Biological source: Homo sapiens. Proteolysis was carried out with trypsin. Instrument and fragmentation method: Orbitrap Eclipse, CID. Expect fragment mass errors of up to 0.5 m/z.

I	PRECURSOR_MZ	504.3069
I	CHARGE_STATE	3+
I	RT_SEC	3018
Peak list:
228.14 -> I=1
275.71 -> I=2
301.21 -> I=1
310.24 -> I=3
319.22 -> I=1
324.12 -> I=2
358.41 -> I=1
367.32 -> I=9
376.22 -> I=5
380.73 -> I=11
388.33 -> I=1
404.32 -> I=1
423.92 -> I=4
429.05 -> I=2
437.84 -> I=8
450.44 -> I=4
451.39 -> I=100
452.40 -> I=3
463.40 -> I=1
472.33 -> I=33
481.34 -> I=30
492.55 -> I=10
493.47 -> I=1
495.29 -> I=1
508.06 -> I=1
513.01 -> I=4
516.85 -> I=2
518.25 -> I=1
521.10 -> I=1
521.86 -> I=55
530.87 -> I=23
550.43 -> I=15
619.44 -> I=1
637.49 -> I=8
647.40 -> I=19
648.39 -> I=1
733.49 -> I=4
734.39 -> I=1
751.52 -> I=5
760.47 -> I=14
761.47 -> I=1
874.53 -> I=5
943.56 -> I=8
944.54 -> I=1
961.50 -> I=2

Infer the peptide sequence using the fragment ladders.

The 3+ precursor at m/z 504.3069 corresponds to a neutral mass of 1509.899 Da.

y series, read from the C-terminus, beginning at water plus a proton (19.018):
y1 451.39: +432.37 = K(+304.21)
y2 550.43: +99.04 = V
y3 637.49: +87.06 = S
y4 751.52: +114.03 = N
Gap between the last y ion and the whole peptide (MH+): 759.39 = a gap, not read here

b ions: N-terminus first, starting mass one proton (1.007):
b ion 647.40: +646.39 = a gap (could be R + W, after taking off the terminal +304.21, in either order)
b ion 760.47: +113.07 = L/I
b ion 874.53: +114.06 = N
Whole peptide (MH+, less water) minus the last b ion: 618.37 = a gap (could be K(+304.21) + W, in either order)

Putting the steps together: {646.39}LNSVK[TMTpro]. This is not a full sequence. Read L as L or I.

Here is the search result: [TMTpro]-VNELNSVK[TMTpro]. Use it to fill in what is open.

646.39 = [TMTpro]-VNE (calculated 646.361)
Whole peptide: calculated 1509.901 Da, measured 1509.899.

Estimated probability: 0.99
Fragment annotation: y1 = 451.39, b7-H2O++ = 521.86, b6-H2O++ = 472.33, b6++ = 481.34, b7++ = 530.87, b3 = 647.40, y2 = 550.43, b4 = 760.47, b4++ = 380.73, y4-H2O++ = 367.32, b5++ = 437.84, y3 = 637.49, b6-H2O = 943.56, b5 = 874.53, y4 = 751.52, y4-H2O = 733.49, y5-H2O++ = 423.92, y1 M+1 = 452.40, y4-H2O M+1 = 734.39, b3 M+1 = 648.39, b4 M+1 = 761.47